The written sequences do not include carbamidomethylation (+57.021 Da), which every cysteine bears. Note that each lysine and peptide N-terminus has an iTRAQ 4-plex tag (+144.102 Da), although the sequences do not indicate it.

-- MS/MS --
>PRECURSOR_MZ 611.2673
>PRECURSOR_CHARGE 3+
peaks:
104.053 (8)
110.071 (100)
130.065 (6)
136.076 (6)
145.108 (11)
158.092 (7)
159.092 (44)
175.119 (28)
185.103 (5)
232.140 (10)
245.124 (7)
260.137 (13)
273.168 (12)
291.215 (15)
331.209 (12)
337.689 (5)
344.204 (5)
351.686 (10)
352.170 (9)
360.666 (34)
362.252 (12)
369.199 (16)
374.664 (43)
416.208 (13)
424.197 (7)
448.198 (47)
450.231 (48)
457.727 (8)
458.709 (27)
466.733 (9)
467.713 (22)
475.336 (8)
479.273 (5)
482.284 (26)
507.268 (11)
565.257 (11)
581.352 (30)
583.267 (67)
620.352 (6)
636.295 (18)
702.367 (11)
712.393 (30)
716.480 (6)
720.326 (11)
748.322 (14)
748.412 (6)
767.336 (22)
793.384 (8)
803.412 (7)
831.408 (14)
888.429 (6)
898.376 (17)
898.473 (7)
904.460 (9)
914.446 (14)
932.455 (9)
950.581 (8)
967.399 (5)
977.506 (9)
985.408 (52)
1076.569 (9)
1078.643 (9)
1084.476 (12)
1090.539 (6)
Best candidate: DMGYHVSMMADSTSR - confident
PTMs: only the fixed ones; Mass error: -1.1 ppm; Cleavages seen: 10 of 14; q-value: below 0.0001; Protein match: V-type proton ATPase catalytic subunit A (Atp6v1a, P50516); Observed mass: 1830.780 Da; Residues the ladder does not order: M2-G3, Y4-H5, S12-S14
Ion assignments: 175.119: y1, 450.231: y4, 565.257: y5, 636.295: y6, 767.336: y7, 898.376: y8, 985.408: y9, 1084.476: y10, 260.137: b1, 448.198: b3, 748.322: b5, 374.664: b5^2, 424.197: b6^2, 467.713: b7^2, 158.092: y1-NH3, 245.124: y2-NH3, 967.399: y9-H2O, 458.709: b7-H2O^2, 232.140: a1, 720.326: a5, 104.053: imm. M, 110.071: imm. H, 136.076: imm. Y, 145.108: whole tag

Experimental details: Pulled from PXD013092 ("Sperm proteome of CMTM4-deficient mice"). Sample from Mus musculus. Conditions of this sample: material: sperm; itraq mix: Cmtm4 knockout and wild type. Protein cleavage by trypsin. Acquired on Q Exactive.